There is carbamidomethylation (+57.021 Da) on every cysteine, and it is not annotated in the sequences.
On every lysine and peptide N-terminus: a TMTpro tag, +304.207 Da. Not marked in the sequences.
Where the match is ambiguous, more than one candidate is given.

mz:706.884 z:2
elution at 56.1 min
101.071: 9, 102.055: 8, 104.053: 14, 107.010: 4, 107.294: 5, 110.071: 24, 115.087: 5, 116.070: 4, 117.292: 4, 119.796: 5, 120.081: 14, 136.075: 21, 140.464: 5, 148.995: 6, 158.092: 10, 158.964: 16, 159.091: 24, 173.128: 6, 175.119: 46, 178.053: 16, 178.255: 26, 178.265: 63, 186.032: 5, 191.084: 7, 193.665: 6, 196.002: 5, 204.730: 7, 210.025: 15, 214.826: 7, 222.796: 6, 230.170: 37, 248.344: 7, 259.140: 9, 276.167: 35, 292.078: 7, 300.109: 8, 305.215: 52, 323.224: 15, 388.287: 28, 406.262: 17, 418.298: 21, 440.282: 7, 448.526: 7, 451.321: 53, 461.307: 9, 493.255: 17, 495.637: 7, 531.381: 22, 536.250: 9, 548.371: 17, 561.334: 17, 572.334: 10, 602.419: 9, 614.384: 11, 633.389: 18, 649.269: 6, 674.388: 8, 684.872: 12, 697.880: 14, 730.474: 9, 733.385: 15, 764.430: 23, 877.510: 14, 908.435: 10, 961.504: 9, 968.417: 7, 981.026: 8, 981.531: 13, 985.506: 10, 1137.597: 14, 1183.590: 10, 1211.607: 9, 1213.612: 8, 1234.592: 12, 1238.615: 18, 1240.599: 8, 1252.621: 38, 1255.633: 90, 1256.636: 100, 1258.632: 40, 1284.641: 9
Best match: TVQMIMETR [very high]
PTMs: only the fixed ones
Calculated monoisotopic mass: 1411.7488 Da
Intensity explained: 22%
Cleavages seen: 7 of 8
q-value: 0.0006
Taxon: Mus musculus
Order not shown by the fragments: M6-E7
Assignments: y1 (175.119), y2 (276.167), y4 (536.250), y7 (908.435), b1 (406.262), b3 (633.389), b4 (764.430), b5 (877.510), b7 (1137.597), y1-NH3 (158.092), y2-NH3 (259.140), precursor-H2O²⁺ (697.880), Imm-Q (101.071), Imm-E (102.055), Imm-M (104.053), whole tag (305.215)

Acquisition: Source species: Mus musculus. Protein cleavage by trypsin. Instrument and fragmentation method: Orbitrap Fusion Lumos, HCD.